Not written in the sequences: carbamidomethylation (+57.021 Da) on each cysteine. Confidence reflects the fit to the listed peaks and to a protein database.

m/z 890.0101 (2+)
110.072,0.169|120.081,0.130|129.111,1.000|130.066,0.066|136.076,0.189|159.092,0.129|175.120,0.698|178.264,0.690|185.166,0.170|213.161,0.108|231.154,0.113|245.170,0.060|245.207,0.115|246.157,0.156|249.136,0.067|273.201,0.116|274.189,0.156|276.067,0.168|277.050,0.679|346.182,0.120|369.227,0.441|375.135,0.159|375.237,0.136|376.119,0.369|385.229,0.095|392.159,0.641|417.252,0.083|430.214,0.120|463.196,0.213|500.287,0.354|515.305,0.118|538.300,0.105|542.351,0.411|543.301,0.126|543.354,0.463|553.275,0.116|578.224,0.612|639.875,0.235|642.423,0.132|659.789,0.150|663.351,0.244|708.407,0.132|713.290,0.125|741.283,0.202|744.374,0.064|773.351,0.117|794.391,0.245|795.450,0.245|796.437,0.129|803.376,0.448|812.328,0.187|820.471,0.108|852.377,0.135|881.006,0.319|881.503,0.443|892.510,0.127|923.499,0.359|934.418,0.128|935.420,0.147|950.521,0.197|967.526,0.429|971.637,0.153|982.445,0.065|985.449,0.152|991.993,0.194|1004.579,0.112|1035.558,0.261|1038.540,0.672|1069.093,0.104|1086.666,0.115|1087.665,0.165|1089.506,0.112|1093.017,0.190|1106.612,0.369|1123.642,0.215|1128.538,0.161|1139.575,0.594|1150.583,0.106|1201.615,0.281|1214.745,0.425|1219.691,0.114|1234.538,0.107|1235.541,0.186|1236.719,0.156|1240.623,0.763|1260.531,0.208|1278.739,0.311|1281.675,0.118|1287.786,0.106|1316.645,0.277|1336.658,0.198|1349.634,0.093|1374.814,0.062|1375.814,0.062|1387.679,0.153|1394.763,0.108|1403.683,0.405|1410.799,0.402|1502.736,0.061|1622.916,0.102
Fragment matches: y1 at 175.120, y3 at 369.227, b5 at 430.214, a6 at 515.305, b6 at 543.301, y16-NH3++ at 796.437, prec-H2O++ at 881.006, prec-NH3++ at 881.503, y9-NH3 at 950.521, y11-NH3 at 1106.612, y11 at 1123.642, y12-NH3 at 1219.691, y12 at 1236.719, b15 at 1410.799
Sequence: LGMGALLGVAQGSVRPPR 0.90
Intensity explained: 17%
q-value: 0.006
Protein: Probable cytosol aminopeptidase (pepA, Q2KA77)
Taxon: Rhizobium etli
Observed mass: 1778.006 Da
Residues the ladder does not order: L1-A5, G8-R15

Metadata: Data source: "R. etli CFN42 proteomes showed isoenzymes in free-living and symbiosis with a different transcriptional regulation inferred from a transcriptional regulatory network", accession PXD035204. The sample originates from Rhizobium etli CFN 42. The sample: strain: CFN42; material: bacteroids from root nodules; setting: symbiosis with Phaseolus vulgaris; time: 18 days post-inoculation. Digestion of the proteins employed trypsin. Acquisition details: instrument LTQ, fragmentation HCD.